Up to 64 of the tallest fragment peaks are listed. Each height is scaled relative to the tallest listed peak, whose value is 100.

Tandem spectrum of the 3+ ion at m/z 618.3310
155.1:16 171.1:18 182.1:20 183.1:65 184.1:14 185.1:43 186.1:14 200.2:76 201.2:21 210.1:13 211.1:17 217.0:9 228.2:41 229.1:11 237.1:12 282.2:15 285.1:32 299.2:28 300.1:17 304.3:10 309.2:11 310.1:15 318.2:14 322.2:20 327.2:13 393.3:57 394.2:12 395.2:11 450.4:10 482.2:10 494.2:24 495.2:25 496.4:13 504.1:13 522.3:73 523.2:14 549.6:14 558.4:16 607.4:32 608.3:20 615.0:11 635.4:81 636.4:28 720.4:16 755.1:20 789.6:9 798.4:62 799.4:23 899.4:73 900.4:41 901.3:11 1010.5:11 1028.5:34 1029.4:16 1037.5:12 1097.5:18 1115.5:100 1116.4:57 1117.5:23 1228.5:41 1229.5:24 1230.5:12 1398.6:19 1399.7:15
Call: QVVQGLLSETYLEAHR[Label:13C(6)15N(4)] (0.99)
Molecular formula: C75[13C]6H131N19[15N]4O26 | Precursor mass error: -0.4 ppm | Protein: DNA replication licensing factor MCM7 (MCM7, P33993) | Location: 287-302 | Stretches of unproven order: Q1-V2, G5-L6
Labelled peaks: 185.1 y1; 200.2 a2; 210.1 b2-H2O; 211.1 b2-NH3; 228.2 b2; 299.2 a3; 309.2 b3-H2O; 310.1 b3-NH3; 318.2 y5^2; 322.2 y2; 327.2 b3; 393.3 y3; 394.2 y3 isotope; 450.4 y7^2; 494.2 b5-H2O; 495.2 b5-NH3; 522.3 y4; 523.2 y4 isotope; 558.4 y9^2; 607.4 b6-H2O; 615.0 y10^2; 635.4 y5; 636.4 y5 isotope; 720.4 b7-H2O; 798.4 y6; 799.4 y6 isotope; 899.4 y7; 900.4 y7 isotope; 1010.5 y8-H2O; 1028.5 y8; 1029.4 y8 isotope; 1037.5 b10-H2O; 1097.5 y9-H2O; 1115.5 y9; 1116.4 y9 isotope; 1228.5 y10; 1229.5 y10 isotope; 1398.6 y12; 1399.7 y12 isotope

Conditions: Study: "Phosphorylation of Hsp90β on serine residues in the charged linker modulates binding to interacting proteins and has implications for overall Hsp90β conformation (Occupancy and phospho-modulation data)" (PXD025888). Material from Homo sapiens was analysed. Analysis was carried out on Orbitrap Fusion. Expect fragment mass errors of up to 0.5 m/z.